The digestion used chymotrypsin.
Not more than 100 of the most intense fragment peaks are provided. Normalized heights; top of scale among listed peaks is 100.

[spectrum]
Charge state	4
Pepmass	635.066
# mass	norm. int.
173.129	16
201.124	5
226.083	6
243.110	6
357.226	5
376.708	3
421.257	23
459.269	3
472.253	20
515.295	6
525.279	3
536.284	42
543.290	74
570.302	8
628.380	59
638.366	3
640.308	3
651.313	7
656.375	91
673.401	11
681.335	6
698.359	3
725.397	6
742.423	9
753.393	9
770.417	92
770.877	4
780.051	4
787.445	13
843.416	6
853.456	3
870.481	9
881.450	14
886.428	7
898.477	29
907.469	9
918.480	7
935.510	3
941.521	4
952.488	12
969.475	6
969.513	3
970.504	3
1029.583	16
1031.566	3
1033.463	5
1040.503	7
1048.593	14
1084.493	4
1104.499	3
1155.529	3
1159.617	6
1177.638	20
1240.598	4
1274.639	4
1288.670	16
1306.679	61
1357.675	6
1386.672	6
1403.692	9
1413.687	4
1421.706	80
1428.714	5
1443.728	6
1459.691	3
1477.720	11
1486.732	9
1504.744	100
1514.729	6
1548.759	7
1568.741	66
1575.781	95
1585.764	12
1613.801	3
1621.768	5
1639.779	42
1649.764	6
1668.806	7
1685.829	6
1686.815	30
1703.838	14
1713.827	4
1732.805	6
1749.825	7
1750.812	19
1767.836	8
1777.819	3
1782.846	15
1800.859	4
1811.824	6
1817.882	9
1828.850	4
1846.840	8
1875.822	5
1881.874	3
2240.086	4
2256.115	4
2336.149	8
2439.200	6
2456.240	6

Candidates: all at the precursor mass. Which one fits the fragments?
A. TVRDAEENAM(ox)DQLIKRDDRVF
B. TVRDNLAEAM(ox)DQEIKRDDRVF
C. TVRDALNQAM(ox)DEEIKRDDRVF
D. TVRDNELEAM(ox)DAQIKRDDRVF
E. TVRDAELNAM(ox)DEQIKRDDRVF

C

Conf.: 99%
Peak annotations: 421.257: y3; 536.284: y4; 651.313: y5; 935.510: y7; 1048.593: y8; 1177.638: y9; 1306.679: y10; 1421.706: y11; 1568.741: y12; 1639.779: y13; 1767.836: y14; 1881.874: y15; 201.124: b2; 357.226: b3; 472.253: b4; 543.290: b5; 656.375: b6; 770.417: b7; 898.477: b8; 969.513: b9; 918.480: y7-17; 1031.566: y8-17; 1159.617: y9-18; 1288.670: y10-18; 1403.692: y11-18; 1504.744: y12-64; 1575.781: y13-64; 1621.768: y13-18; 1703.838: y14-64; 1749.825: y14-18; 1750.812: y14-17; 1817.882: y15-64; 525.279: b5-18; 638.366: b6-18; 753.393: b7-17; 376.708: b7-18(2+); 881.450: b8-17; 952.488: b9-17; 1713.827: b15-17; 173.129: a2; 515.295: a5; 628.380: a6; 742.423: a7; 870.481: a8; 941.521: a9; 243.110: internal-NQ